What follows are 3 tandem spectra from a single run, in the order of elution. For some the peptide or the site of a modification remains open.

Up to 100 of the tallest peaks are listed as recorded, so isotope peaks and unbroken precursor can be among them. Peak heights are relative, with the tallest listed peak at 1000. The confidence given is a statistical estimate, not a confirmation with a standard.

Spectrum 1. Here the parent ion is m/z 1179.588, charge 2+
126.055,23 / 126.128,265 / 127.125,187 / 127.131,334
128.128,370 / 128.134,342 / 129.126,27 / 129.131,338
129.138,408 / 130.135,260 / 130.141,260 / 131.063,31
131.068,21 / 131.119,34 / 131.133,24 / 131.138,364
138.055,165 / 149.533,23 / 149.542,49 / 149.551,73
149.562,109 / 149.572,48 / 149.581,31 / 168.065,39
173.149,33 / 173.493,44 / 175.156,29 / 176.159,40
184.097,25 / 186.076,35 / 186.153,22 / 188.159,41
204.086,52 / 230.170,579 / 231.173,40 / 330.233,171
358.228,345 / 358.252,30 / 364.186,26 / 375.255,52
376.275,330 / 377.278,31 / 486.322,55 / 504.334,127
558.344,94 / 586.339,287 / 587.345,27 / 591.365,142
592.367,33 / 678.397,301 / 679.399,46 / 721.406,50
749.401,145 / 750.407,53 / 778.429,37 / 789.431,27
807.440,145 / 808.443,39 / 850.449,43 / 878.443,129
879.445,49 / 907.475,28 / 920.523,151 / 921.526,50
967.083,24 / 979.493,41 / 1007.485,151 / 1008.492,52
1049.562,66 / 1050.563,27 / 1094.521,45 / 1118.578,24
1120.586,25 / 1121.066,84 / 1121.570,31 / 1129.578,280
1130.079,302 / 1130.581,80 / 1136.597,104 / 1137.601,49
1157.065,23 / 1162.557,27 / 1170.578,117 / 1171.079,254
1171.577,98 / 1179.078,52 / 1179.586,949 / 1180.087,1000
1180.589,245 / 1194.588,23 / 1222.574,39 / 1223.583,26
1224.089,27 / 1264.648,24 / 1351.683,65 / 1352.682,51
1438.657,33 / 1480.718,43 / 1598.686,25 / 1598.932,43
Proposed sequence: [TMT6plex]-QK[Succinyl]YEESQSELESSQK[TMT6plex]
Reliability: fairly confident
Monoisotopic mass: 2357.1640 Da | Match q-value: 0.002 | Observed mass: 2357.161 Da
Marked peaks: reporter ion (126.128), reporter ion (127.125), reporter ion (127.131), reporter ion (128.128), reporter ion (128.134), reporter ion (129.126), reporter ion (129.131), reporter ion (129.138), reporter ion (130.135), reporter ion (130.141), reporter ion (131.133), reporter ion (131.138), tag ion (230.170), tag ion M+1 (231.173), a1 (330.233), b1 (358.228), y1 (376.275), y1 M+1 (377.278), y2-H2O (486.322), y2 (504.334), a2 (558.344), b2 (586.339), b2 M+1 (587.345), y3 (591.365), y3 M+1 (592.367), y4 (678.397), y4 M+1 (679.399), a3 (721.406), b3 (749.401), b3 M+1 (750.407), y5-H2O (789.431), y5 (807.440), y5 M+1 (808.443), a4 (850.449), b4 (878.443), b4 M+1 (879.445), y6 (920.523), y6 M+1 (921.526), a5 (979.493), b5 (1007.485), b5 M+1 (1008.492), y7 (1049.562), y7 M+1 (1050.563), b6 (1094.521), y8-H2O (1118.578), y8 (1136.597), y8 M+1 (1137.601), parent-H2O++ (1170.578), parent-NH3++ (1171.079), parent-NH3++ M+1 (1171.577), parent++ (1179.586), parent++ M+1 (1180.087), parent++ M+2 (1180.589), a7 (1194.588), b7 (1222.574), b7 M+1 (1223.583), y9 (1264.648), y10 (1351.683), y10 M+1 (1352.682), b9 (1438.657), y11 (1480.718)

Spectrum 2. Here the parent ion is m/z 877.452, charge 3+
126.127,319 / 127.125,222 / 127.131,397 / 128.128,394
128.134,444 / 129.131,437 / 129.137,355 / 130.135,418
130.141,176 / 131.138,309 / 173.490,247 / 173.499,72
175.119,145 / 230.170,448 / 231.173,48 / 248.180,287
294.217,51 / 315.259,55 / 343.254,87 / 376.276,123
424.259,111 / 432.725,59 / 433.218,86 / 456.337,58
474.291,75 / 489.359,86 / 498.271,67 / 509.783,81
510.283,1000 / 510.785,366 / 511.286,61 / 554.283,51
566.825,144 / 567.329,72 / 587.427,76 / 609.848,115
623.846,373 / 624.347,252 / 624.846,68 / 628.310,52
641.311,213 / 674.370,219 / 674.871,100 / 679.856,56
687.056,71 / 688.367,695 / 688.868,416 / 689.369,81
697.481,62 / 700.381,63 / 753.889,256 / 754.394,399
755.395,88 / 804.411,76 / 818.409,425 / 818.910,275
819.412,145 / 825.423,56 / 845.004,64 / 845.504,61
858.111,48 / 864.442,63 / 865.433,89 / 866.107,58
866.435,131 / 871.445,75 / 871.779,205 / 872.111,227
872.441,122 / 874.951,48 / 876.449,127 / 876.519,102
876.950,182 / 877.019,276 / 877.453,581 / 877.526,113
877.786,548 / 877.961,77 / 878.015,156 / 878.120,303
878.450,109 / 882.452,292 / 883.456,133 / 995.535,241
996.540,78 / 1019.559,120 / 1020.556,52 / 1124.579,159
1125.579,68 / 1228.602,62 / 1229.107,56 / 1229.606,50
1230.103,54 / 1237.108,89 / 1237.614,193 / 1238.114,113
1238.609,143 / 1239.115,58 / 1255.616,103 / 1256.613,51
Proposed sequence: [TMT6plex]-K[TMT6plex]MEGDLNEMEIQLSH[Carbamidomethyl]ANR
Reliability: leaning
Observed mass: 2629.334 Da
Marked peaks: reporter ion (126.127), reporter ion (127.125), reporter ion (127.131), reporter ion (128.128), reporter ion (128.134), reporter ion (129.131), reporter ion (129.137), reporter ion (130.135), reporter ion (130.141), reporter ion (131.138), y1 (175.119), tag ion (230.170), tag ion M+1 (231.173), b1++ (294.217), b3++ (424.259), y7-H2O++ (432.725), y7-NH3++ (433.218), y8++ (498.271), b5++ (510.283), b5++ M+1 (510.785), b5++ M+2 (511.286), y4 (554.283), b6++ (566.825), b6++ M+1 (567.329), b1 (587.427), b7++ (623.846), b7++ M+1 (624.347), b7++ M+2 (624.846), y10++ (628.310), y5 (641.311), b8-NH3++ (679.856), b8++ (688.367), b8++ M+1 (688.868), b8++ M+2 (689.369), b9++ (753.889), y6 (754.394), y6 M+1 (755.395), b10++ (818.409), b10++ M+1 (818.910), b10++ M+2 (819.412), y7-H2O (864.442), y7-NH3 (865.433), b11-NH3++ (866.435), parent-H2O+++ (871.445), parent-NH3+++ (871.779), parent-NH3+++ M+1 (872.111), parent-NH3+++ M+2 (872.441), b11++ (874.951), parent+++ (877.453), parent+++ M+1 (877.786), parent+++ M+2 (878.120), parent+++ M+3 (878.450), y7 (882.452), y7 M+1 (883.456), y8 (995.535), y8 M+1 (996.540), b5 (1019.559), b5 M+1 (1020.556), y9 (1124.579), y9 M+1 (1125.579), y10-H2O (1237.614), y10-H2O M+1 (1238.609), y10 (1255.616), y10 M+1 (1256.613)

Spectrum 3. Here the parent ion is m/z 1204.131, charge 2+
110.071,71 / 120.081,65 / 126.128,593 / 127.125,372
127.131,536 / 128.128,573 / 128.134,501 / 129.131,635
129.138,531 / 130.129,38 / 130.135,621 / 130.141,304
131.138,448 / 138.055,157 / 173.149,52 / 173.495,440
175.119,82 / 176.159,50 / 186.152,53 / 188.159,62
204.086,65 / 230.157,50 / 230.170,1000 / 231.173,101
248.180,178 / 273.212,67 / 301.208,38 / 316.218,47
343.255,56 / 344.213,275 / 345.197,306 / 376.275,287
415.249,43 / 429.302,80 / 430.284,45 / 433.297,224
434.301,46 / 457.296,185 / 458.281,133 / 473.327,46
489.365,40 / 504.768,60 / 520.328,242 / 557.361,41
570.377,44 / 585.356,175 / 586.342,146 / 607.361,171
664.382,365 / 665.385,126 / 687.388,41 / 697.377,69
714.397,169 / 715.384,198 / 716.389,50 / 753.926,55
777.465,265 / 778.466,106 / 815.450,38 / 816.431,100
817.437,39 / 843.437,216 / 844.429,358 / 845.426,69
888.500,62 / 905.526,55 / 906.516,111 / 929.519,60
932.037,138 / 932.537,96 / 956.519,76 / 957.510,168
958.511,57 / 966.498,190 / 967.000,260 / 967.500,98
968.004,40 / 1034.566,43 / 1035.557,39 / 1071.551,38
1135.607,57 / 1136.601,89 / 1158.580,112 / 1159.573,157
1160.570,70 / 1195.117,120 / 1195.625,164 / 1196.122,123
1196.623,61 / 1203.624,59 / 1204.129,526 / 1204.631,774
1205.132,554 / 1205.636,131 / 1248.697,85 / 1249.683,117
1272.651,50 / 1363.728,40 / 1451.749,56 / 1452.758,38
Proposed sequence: [TMT6plex]-N[Deamidated]LQEEISDLTEQLGSSGK[TMT6plex]
Reliability: fairly confident
Other candidates: [TMT6plex]-NLQ[Deamidated]EEISDLTEQLGSSGK[TMT6plex] [doubtful]
Monoisotopic mass: 2406.2532 Da | Observed mass: 2406.247 Da
Marked peaks (best match): reporter ion (126.128), reporter ion (127.125), reporter ion (127.131), reporter ion (128.128), reporter ion (128.134), reporter ion (129.131), reporter ion (129.138), reporter ion (130.129), reporter ion (130.135), reporter ion (130.141), reporter ion (131.138), tag ion (230.170), tag ion M+1 (231.173), b1 (345.197), y1 (376.275), a2 (430.284), y2 (433.297), y2 M+1 (434.301), b2 (458.281), y3 (520.328), b3 (586.342), y4 (607.361), y5 (664.382), y5 M+1 (665.385), a4 (687.388), b4-H2O (697.377), b4 (715.384), b4 M+1 (716.389), y6 (777.465), y6 M+1 (778.466), a5 (816.431), a5 M+1 (817.437), b5 (844.429), b5 M+1 (845.426), y7-NH3 (888.500), y7 (905.526), a6 (929.519), b6 (957.510), b6 M+1 (958.511), y16-H2O++ (966.498), y16-H2O++ M+1 (967.000), y16-H2O++ M+2 (967.500), y16-H2O++ M+3 (968.004), y8 (1034.566), y9 (1135.607), b8 (1159.573), b8 M+1 (1160.570), parent-H2O++ (1195.117), parent-H2O++ M+1 (1195.625), parent-H2O++ M+2 (1196.122), parent-H2O++ M+3 (1196.623), parent++ (1204.129), parent++ M+1 (1204.631), parent++ M+2 (1205.132), parent++ M+3 (1205.636), y10 (1248.697), b9 (1272.651), y11 (1363.728)

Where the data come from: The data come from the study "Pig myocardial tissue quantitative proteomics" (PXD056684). Species: Sus scrofa domesticus. Conditions of this sample: strain: Large White; material: myocardial tissue. The enzyme used for digestion was trypsin. The mass spectrometer used was Orbitrap Fusion, with HCD as the fragmentation method.